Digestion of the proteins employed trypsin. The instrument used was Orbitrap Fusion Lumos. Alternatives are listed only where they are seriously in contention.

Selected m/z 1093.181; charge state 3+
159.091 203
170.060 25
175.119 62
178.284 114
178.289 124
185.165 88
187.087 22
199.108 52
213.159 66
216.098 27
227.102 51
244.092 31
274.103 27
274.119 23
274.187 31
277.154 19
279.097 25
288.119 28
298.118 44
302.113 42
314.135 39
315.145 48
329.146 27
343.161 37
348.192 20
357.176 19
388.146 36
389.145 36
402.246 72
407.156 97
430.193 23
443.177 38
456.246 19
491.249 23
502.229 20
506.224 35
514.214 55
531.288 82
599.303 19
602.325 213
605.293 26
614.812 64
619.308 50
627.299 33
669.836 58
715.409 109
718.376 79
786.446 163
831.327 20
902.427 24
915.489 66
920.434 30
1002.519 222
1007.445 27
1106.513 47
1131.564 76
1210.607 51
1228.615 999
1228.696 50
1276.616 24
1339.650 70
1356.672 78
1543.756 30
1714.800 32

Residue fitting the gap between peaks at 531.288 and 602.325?
A residue mass of 71.037, that of alanine (A), matches the observed gap of 71.037.

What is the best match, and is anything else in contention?
#1 LVYDQVSDWLENTGDWQPESEAIAEQVR	secure

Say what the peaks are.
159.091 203 imm W
170.060 25 unassigned
175.119 62 y1+
178.284 114 unassigned
178.289 124 unassigned
185.165 88 a2+
187.087 22 unassigned
199.108 52 internal PE-CO
213.159 66 b2+
216.098 27 internal NT
227.102 51 internal PE
244.092 31 internal DQ
274.103 27 internal TGD
274.119 23 internal DW-CO
274.187 31 y2+
277.154 19 unassigned
279.097 25 internal YD
288.119 28 internal SEA
298.118 44 unassigned
302.113 42 internal DW
314.135 39 internal PES
315.145 48 internal WQ
329.146 27 internal AEQ
343.161 37 internal DQV
348.192 20 unassigned
357.176 19 internal LEN
388.146 36 internal NTGD
389.145 36 internal SDW
402.246 72 y3+
407.156 97 internal YDQ
430.193 23 internal DQVS
443.177 38 internal PESE
456.246 19 unassigned
491.249 23 b4+
502.229 20 internal SDWL
506.224 35 internal VYDQ
514.214 55 internal PESEA
531.288 82 y4+
599.303 19 unassigned
602.325 213 y5+
605.293 26 unassigned
614.812 64 y11++
619.308 50 b5+
627.299 33 internal PESEAI
669.836 58 y12-H2O++
715.409 109 y6+
718.376 79 b6+
786.446 163 y7+
831.327 20 unassigned
902.427 24 b8-H2O+
915.489 66 y8+
920.434 30 b8+
1002.519 222 y9+
1007.445 27 unassigned
1106.513 47 b9+
1131.564 76 y10+
1210.607 51 y11-H2O+
1228.615 999 y11+
1228.696 50 unassigned
1276.616 24 unassigned
1339.650 70 y12-NH3+
1356.672 78 y12+
1543.756 30 unassigned
1714.800 32 y15+

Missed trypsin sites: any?
None were missed.

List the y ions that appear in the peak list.
y1, y2, y3, y4, y5, y6, y7, y8, y9, y10, y11, y12 and y15.

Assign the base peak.
m/z 1228.615 = y11+; the last 11 residues (PESEAIAEQVR), charge 1+.